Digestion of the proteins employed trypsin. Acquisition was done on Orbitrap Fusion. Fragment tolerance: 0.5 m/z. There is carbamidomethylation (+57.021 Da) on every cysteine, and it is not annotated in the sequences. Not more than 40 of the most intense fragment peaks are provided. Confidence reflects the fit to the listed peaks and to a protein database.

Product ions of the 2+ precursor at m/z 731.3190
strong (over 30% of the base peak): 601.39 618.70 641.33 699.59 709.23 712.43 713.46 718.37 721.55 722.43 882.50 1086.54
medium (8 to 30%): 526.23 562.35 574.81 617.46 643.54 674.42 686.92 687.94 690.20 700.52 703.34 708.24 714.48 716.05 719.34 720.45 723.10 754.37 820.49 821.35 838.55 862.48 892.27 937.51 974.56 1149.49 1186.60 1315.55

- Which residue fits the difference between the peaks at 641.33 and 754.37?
  A difference of 113.04 is observed; it matches leucine or isoleucine (L/I), residue mass 113.08.

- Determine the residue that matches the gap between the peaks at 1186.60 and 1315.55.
  Observed 128.95, residue mass 129.04, matched to glutamate (E).

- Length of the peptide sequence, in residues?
  Peptide length = 14 residues.

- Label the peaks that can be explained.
  m/z 526.23: y(4)
m/z 617.46: y(10)++
m/z 641.33: y(5)
m/z 674.42: y(12)++
m/z 690.20: b(8)-H2O
m/z 708.24: b(8)
m/z 722.43: prec-H2O++
m/z 754.37: y(6)
m/z 821.35: b(9)
m/z 882.50: y(7)
m/z 1086.54: y(9)
m/z 1186.60: b(12)
m/z 1315.55: b(13)

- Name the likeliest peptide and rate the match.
  - GGGGM[Oxidation]GFQLDYSEK | 0.99

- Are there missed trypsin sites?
  No, none.

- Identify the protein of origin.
  Uncharacterized protein (KP509_02G041000, A0A8T2VC86), residues 766 to 779.

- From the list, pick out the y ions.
  y4, y5, y6, y7, y9, y10 and y12.